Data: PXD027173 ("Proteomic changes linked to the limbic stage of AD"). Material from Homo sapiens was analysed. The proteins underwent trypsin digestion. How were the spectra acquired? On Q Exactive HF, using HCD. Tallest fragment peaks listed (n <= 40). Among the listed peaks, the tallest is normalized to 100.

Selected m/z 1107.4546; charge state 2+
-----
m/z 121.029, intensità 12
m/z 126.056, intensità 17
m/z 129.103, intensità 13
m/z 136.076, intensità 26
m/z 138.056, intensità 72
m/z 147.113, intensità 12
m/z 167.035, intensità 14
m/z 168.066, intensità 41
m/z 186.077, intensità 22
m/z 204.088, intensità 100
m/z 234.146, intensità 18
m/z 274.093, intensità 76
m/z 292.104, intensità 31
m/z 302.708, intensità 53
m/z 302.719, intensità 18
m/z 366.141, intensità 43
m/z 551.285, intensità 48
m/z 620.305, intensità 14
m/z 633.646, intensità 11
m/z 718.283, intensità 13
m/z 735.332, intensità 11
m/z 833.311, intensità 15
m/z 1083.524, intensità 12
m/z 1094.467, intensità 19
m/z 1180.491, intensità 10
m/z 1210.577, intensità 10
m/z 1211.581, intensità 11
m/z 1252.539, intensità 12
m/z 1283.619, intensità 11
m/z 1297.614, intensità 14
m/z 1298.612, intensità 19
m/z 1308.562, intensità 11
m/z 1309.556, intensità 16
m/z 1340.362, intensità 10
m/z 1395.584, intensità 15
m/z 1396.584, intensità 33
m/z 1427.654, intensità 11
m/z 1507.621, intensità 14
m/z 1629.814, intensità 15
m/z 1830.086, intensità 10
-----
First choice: AESEC(+57.02)LESGASFLDS(+79.97)PGYSK
Estimated confidence: good, 90%
Modified residues: carbamidomethylation on C5 and phosphorylation on S15
Chemical formula: C90H137N22O39PS
Share of listed intensity explained: 30%
Bond coverage: 8 of 19
From protein: Rho GTPase-activating protein 32 (ARHGAP32, A7KAX9)
Position in protein: 807-826
Organism: Homo sapiens
Neutral mass: 2212.895 Da
Peak annotations: y(1)-H2O at 129.103, imm(Y) at 136.076, y(1) at 147.113, y(2) at 234.146, y(5) at 551.285, y(6)-H3PO4 at 620.305, y(6) at 718.283, y(7)-H3PO4 at 735.332, y(7) at 833.311, y(10) at 1180.491, y(12)-H3PO4 at 1210.577, y(12)-H3PO4 isotope at 1211.581, y(13)-H3PO4 at 1297.614, y(13)-H3PO4 isotope at 1298.612, y(12) at 1308.562, y(12) isotope at 1309.556, y(13) at 1395.584